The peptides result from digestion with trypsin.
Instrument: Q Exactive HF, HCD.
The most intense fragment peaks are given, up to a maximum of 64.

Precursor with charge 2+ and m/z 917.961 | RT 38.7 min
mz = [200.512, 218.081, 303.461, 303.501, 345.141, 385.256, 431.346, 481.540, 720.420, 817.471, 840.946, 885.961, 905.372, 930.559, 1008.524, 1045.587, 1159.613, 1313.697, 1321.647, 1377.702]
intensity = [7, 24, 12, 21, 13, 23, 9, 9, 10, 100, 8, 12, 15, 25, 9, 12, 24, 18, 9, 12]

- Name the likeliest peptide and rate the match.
  AASDIAM[+15.9949]NDLPPTHPIR (firm, 99%)

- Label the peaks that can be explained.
  345.14  b4
385.26  y3
720.42  y6
817.47  y7
885.96  precursor-CH4SO(2+)
905.37  b9
930.56  y8
1045.59  y9
1159.61  y10
1313.70  y12-CH4SO
1377.70  y12